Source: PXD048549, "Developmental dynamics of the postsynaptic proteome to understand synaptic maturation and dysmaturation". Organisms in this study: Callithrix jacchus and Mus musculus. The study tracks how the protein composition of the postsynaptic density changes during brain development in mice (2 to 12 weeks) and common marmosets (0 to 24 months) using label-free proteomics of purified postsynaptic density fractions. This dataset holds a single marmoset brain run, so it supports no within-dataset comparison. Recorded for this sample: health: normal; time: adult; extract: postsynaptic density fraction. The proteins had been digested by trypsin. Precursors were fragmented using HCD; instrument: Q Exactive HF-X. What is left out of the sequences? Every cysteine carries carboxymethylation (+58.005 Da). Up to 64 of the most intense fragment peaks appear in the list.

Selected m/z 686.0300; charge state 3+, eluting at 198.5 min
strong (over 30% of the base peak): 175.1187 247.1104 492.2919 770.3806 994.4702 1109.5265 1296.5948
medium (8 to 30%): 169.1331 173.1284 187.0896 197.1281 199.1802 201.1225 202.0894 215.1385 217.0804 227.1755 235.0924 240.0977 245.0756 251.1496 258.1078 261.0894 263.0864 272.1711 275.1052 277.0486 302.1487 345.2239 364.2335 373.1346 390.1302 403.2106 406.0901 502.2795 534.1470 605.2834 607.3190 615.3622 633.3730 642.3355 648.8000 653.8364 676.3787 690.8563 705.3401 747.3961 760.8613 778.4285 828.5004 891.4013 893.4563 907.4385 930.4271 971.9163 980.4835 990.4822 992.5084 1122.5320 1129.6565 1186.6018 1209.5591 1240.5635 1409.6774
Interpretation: LHLPTNPPPVNEGESLVSR (good)
Mods: none | Monoisotopic mass: 2055.0749 Da | Mass error: -3.3 ppm | Explained intensity: 15% | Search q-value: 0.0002 | From protein: Ankyrin 3 (ANK3, F6REG7) | Residues: 925-943 | Order taken from the database: L1-H2, P4-N6, P9-V10, N11-E12, G13-S18
Fragment ions:
- y1, 175.1187
- b2, 251.1496
- b3, 364.2335
- y12++, 642.3355
- b6, 676.3787
- y13++, 690.8563
- y7, 747.3961
- y9, 990.4822
- y11, 1186.6018
Another precursor seems to contribute: LCDEQLSSQSHYDFGLR, charge 3, m/z 685.98; its peaks: b2 275.1052, y3 345.2239, b3 390.1302, y4 492.2919, y5 607.3190, y6 770.3806, y7 907.4385, y8 994.4702, y9 1122.5320, y10 1209.5591, y11 1296.5948, y12 1409.6774